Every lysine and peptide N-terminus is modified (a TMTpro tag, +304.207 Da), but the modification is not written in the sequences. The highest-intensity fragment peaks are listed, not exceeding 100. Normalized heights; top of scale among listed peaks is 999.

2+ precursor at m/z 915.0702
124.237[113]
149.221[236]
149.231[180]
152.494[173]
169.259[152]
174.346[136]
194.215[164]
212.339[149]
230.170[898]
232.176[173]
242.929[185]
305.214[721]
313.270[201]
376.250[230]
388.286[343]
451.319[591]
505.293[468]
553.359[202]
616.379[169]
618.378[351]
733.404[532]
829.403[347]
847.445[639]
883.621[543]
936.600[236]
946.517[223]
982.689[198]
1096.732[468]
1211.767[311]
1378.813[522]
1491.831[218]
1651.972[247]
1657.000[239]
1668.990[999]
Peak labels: 305.214 -> tag ion | 376.250 -> b1 | 451.319 -> y1 | 505.293 -> b2 | 618.378 -> b3 | 733.404 -> b4 | 847.445 -> b5 | 883.621 -> y2 | 946.517 -> b6 | 982.689 -> y3 | 1096.732 -> y4 | 1211.767 -> y5 | 1378.813 -> b7
Best hit: AEIDNVKK (99%)
Modified residues: only the fixed ones; Calculated monoisotopic mass: 1828.1240 Da; Share of listed intensity explained: 50%; From protein: Keratin, type II cytoskeletal 5 (KRT5, P13647); Organism: Homo sapiens; Measured neutral mass: 1828.126 Da

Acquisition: Origin (species): Mus musculus. Conditions of this sample: strain: C57BL/6J; genotype: wild type; mixed in run: ages 6, 15, 24 and 30 months. Protease: trypsin. Which instrument? Orbitrap Fusion Lumos.